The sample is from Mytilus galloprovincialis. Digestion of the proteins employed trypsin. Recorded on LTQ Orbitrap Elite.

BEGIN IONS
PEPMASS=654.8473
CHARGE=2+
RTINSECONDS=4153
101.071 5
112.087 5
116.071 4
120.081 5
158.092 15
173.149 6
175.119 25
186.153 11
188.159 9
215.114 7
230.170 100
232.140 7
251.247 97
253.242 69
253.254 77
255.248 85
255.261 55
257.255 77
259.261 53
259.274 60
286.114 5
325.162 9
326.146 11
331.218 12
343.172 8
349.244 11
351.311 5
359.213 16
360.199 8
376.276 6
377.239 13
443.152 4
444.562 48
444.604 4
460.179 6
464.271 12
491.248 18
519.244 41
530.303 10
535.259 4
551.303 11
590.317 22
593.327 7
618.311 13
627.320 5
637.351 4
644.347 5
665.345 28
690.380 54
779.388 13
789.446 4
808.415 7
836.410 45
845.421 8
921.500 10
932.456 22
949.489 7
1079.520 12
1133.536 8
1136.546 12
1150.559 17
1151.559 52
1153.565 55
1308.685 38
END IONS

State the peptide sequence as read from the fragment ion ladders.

The precursor appears at m/z 654.8473 with charge 2+; its neutral mass is 1307.680 Da.

The y ladder begins at 19.018 (water plus a proton) and is read from the C-terminus:
y1 175.119: +156.101 = R
y2 232.140: +57.021 = G
y3 360.199: +128.059 = Q
y5 530.303: +170.104 = maybe A + V, or G + L/I; order not shown
y6 644.347: +114.044 = N
y8 845.421: +201.074 = maybe N + S; order not shown
y9 932.456: +87.035 = S
From: last y ion; to: whole peptide (MH+); difference: 376.23 = F with the terminal +229.16

We read the b series from the N-terminus, starting from a proton (1.007):
b1 377.239: +376.232 = F with the terminal +229.16
b2 464.271: +87.032 = S
b3 551.303: +87.032 = S
b4 665.345: +114.042 = N
b5 779.388: +114.043 = N
b6 836.410: +57.022 = G
b7 949.489: +113.079 = L/I
What is left from the last b ion to MH+ less water: 341.19 = a gap, not read here

(tmt)-FSSNNGIQGR, calculated mass 1307.679 Da, is the peptide that was matched. Caveat: nothing in these steps tells L from I.

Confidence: high, 99%
Labelled peaks: 175.119 is y1, 232.140 is y2, 360.199 is y3, 530.303 is y5, 644.347 is y6, 845.421 is y8, 932.456 is y9, 377.239 is b1, 464.271 is b2, 551.303 is b3, 665.345 is b4, 779.388 is b5, 836.410 is b6, 949.489 is b7, 158.092 is y1-NH3, 215.114 is y2-NH3, 343.172 is y3-NH3, 627.320 is y6-NH3, 349.244 is a1, 637.351 is a4, 808.415 is a6, 921.500 is a7, 1308.685 is precursor, 101.071 is imm Q, 112.087 is imm R-NH3, 120.081 is imm F, 230.170 is cleaved tag